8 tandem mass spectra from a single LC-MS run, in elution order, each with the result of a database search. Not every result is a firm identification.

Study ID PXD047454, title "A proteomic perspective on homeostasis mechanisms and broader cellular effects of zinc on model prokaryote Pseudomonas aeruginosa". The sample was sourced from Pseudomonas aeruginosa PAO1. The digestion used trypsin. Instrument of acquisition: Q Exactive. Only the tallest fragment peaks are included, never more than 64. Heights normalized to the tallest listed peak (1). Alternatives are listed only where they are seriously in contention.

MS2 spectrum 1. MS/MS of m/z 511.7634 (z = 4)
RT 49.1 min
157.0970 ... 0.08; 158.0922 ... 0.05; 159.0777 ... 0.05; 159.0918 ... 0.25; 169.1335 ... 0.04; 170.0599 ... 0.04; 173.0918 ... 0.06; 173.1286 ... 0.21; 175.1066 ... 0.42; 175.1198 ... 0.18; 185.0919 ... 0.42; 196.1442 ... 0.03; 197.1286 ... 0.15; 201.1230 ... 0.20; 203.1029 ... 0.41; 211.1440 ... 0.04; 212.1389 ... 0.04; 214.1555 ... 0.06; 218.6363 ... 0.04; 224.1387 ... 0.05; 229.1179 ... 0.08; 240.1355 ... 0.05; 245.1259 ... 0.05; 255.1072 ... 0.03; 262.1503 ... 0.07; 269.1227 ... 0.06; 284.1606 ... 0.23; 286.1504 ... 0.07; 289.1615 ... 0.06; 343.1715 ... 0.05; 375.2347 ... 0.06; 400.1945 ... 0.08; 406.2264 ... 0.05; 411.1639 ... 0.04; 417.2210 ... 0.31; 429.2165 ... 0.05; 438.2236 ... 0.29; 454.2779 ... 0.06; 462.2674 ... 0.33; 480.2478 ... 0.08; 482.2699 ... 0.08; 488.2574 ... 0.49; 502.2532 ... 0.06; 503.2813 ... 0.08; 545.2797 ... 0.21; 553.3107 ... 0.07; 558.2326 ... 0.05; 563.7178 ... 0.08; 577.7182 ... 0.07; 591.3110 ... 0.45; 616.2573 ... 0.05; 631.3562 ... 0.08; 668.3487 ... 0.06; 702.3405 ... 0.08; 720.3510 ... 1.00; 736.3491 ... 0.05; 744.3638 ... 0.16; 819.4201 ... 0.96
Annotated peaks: no assignments
Sequence: unidentified
Some peaks fit a peptide that may have been co-isolated: TTVEESLSR, charge 2, m/z 511.26; its peaks: y1 175.1198, b2 203.1029, y2 262.1503, y3 375.2347, y4 462.2674, y5 591.3110, y6 720.3510, y7 819.4201

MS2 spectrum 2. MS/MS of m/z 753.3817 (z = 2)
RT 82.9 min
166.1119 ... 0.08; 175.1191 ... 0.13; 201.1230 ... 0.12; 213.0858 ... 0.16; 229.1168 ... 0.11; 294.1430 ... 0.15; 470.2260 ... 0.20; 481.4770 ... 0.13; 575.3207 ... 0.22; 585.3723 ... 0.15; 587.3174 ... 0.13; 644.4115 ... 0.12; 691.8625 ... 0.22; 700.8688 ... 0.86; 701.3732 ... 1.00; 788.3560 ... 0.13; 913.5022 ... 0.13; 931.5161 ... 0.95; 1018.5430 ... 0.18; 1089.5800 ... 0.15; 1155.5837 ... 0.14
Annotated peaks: no assignments
Sequence: none found

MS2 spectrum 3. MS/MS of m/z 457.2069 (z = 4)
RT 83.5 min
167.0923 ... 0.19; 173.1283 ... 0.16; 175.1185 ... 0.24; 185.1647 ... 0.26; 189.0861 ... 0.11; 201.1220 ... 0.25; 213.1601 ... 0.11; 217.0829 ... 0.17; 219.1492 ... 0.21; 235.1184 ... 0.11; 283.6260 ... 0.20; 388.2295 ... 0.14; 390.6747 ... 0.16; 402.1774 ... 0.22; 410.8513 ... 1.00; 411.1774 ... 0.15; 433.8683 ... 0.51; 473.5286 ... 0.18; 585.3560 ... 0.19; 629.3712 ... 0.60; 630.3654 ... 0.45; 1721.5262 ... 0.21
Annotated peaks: no assignments
Sequence: no reliable match

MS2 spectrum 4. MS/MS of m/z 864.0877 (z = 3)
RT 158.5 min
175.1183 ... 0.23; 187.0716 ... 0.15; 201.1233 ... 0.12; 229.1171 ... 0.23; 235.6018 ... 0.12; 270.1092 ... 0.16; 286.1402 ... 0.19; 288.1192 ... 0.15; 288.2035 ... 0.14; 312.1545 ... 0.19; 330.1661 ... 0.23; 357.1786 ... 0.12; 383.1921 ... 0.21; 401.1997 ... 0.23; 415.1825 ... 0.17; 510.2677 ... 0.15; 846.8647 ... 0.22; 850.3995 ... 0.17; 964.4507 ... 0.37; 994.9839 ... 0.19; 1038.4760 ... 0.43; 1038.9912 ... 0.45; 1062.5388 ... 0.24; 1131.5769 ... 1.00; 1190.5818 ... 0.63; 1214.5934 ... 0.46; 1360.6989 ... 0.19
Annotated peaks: no assignments
Sequence: none found

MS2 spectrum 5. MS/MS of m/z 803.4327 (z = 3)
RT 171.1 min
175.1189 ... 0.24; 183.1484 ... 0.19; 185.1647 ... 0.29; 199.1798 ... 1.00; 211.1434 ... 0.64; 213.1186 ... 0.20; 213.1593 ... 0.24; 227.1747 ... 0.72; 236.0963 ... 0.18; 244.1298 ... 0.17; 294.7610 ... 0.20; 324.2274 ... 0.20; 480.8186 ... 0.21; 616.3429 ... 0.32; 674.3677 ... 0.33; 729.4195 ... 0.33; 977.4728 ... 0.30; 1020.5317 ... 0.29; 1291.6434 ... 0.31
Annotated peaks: no assignments
Sequence: not identified

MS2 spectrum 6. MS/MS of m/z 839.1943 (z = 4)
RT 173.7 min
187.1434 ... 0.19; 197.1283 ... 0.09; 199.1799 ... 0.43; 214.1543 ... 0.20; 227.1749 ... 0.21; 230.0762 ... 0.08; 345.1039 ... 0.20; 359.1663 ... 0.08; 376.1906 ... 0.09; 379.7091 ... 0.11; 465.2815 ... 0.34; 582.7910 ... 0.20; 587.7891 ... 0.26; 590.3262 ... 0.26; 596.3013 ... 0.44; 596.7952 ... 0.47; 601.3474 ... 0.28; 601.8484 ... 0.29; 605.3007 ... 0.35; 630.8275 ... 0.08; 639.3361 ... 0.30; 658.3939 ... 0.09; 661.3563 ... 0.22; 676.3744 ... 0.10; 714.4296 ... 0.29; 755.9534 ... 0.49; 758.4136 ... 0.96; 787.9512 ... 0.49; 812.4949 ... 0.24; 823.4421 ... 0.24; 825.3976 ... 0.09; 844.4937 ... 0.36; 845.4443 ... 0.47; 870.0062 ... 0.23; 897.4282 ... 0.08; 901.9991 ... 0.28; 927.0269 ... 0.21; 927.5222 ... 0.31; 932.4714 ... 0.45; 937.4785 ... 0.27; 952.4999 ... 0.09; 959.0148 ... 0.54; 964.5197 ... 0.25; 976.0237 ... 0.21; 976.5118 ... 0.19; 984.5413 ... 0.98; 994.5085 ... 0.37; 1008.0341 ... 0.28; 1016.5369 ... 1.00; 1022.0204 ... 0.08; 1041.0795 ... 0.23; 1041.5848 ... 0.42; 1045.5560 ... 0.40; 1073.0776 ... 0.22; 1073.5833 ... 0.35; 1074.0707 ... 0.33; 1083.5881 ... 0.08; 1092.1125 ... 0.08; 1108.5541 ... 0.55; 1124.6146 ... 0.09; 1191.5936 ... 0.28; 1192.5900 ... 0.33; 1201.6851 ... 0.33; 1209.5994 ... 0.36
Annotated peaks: no assignments
Sequence: none found

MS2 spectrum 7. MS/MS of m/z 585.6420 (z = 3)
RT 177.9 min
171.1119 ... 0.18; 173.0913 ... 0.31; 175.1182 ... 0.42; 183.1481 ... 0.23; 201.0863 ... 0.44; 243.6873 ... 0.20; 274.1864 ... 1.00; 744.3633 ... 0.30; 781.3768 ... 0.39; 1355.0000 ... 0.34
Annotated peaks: a2 173.0913, y1 175.1182, b2 201.0863, y2 274.1864
Sequence: AEQARIQAQQEIDVR
Confidence in the match: 0.50

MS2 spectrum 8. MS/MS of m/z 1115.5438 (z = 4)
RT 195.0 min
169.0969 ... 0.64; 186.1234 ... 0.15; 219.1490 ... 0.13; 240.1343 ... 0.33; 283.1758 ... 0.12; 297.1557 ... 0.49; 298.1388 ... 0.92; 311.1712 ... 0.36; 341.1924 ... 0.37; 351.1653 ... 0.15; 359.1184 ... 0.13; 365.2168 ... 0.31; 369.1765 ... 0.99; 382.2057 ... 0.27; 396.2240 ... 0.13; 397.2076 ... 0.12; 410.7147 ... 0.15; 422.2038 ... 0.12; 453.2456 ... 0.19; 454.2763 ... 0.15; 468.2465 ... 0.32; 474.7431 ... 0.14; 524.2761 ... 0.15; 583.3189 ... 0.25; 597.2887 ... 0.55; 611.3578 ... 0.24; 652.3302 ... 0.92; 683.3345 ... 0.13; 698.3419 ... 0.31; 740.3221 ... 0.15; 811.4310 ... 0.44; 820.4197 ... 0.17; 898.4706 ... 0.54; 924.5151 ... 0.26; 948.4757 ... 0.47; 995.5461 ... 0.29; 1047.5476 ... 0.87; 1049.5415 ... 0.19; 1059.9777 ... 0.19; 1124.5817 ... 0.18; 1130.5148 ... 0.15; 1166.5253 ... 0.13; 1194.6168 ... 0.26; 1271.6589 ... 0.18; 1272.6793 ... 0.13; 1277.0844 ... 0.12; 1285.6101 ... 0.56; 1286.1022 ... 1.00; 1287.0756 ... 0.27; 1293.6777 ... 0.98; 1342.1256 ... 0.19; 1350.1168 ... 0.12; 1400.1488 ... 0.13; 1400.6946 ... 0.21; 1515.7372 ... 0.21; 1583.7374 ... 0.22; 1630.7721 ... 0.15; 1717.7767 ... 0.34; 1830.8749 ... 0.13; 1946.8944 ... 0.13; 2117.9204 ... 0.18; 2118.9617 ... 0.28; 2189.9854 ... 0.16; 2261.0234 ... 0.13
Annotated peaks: no assignments
Sequence: none found